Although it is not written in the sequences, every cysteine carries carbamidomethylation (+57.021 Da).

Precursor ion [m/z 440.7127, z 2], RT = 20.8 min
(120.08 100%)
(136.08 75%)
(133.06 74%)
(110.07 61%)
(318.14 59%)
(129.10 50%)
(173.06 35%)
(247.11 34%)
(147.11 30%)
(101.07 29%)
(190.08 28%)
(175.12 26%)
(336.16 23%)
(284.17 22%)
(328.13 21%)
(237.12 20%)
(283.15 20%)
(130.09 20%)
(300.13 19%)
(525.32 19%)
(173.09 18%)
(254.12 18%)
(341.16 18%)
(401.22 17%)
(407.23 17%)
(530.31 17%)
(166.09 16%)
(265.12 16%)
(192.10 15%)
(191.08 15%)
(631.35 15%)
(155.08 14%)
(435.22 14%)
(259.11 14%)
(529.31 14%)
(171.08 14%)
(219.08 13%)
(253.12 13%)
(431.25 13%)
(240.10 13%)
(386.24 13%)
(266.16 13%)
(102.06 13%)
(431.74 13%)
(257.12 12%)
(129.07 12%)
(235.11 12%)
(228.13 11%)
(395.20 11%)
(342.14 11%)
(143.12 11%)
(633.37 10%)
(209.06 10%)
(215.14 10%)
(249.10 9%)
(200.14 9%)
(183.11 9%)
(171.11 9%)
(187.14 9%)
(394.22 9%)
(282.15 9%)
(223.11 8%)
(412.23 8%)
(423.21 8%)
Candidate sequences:
1. YTAVQQGN	0.99
Modifications: none
Share of listed intensity explained: 34%
Backbone bonds with an ion: 6 of 7
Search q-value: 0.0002
Protein's organism: Homo sapiens
Precursor neutral mass: 879.411 Da
Specificity: one end was not made by the enzyme
Order not shown by the fragments: Y1-T2
Marked peaks:
(120.08 100%) ?
(136.08 75%) immonium Y
(133.06 74%) y1
(110.07 61%) ?
(318.14 59%) y3
(129.10 50%) ?
(173.06 35%) y2-17
(247.11 34%) b2-18
(147.11 30%) ?
(101.07 29%) immonium Q
(190.08 28%) y2
(175.12 26%) ?
(336.16 23%) b3
(284.17 22%) ?
(328.13 21%) ?
(237.12 20%) a2
(283.15 20%) ?
(130.09 20%) ?
(300.13 19%) y3-18
(525.32 19%) ?
(173.09 18%) ?
(254.12 18%) ?
(341.16 18%) ?
(401.22 17%) ?
(407.23 17%) a4
(530.31 17%) ?
(166.09 16%) ?
(265.12 16%) b2
(192.10 15%) ?
(191.08 15%) ?
(631.35 15%) ?
(155.08 14%) ?
(435.22 14%) b4
(259.11 14%) ?
(529.31 14%) ?
(171.08 14%) ?
(219.08 13%) ?
(253.12 13%) ?
(431.25 13%) ?
(240.10 13%) ?
(386.24 13%) ?
(266.16 13%) ?
(102.06 13%) ?
(431.74 13%) ?
(257.12 12%) ?
(129.07 12%) ?
(235.11 12%) ?
(228.13 11%) ?
(395.20 11%) ?
(342.14 11%) ?
(143.12 11%) ?
(633.37 10%) ?
(209.06 10%) ?
(215.14 10%) ?
(249.10 9%) ?
(200.14 9%) ?
(183.11 9%) ?
(171.11 9%) ?
(187.14 9%) ?
(394.22 9%) ?
(282.15 9%) ?
(223.11 8%) ?
(412.23 8%) ?
(423.21 8%) ?

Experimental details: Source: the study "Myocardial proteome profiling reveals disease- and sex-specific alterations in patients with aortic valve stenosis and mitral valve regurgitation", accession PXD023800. Sampled organism(s): Homo sapiens. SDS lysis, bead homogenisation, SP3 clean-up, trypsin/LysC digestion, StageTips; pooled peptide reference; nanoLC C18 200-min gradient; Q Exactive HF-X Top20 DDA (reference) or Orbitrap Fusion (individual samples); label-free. Conditions of this sample: run type: pooled QC; method: Q Exactive HF-X, label-free data-dependent acquisition, unfractionated. The digesting enzyme was trypsin. Fragmentation method: HCD.